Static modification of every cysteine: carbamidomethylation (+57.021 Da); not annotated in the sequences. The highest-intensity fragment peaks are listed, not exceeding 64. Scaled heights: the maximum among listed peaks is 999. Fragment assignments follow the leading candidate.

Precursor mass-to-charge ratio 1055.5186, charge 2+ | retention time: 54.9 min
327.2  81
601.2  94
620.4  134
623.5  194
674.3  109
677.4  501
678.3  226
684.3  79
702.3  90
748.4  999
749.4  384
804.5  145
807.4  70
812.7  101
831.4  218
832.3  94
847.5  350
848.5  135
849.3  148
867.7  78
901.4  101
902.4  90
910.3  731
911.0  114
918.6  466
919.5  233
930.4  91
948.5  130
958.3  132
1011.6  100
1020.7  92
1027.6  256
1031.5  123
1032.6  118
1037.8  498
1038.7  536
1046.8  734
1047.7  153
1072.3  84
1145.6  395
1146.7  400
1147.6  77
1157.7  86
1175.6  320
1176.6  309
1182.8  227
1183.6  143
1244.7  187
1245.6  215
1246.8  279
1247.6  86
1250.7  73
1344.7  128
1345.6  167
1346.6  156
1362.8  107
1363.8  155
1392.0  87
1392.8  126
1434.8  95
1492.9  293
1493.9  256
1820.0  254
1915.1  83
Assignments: {"b5-NH3": 601.2, "y7": 620.4, "y8": 677.4, "y8 isotope": 678.3, "b6-NH3": 702.3, "y9": 748.4, "y9 isotope": 749.4, "y17 2+": 804.5, "y10": 847.5, "b7-NH3": 849.3, "y19 2+": 910.3, "y11": 918.6, "y11 isotope": 919.5, "b8-NH3": 948.5, "y12": 1031.5, "precursor-H2O 2+": 1046.8, "y13": 1145.6, "y14": 1244.7, "b11-H2O": 1245.6, "b12-H2O": 1344.7, "b12-NH3": 1345.6, "b12-NH3 isotope": 1346.6, "b12": 1362.8, "y16": 1492.9, "y16 isotope": 1493.9}
Proposed sequence: QYPNDTFVNLAVAGGSGSNAK (0.99)
Modifications: none
Formula: C91H140N26O32
Precursor mass error: +4.7 ppm
Explained intensity: 54%
Protein match: Probable sugar-binding periplasmic protein (H641_05700, U1EXT0)
Position in protein: 74-94
Neutral mass: 2109.023 Da
Residues whose order the peaks leave open: Q1-Y2, P3-N4, T6-F7, G15-K21

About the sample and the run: The sample was sourced from Cutibacterium granulosum DSM 20700. The sample was digested using trypsin. Instrument: Orbitrap Fusion Lumos (fragmentation by CID). Fragment m/z values are accurate only to about 0.5.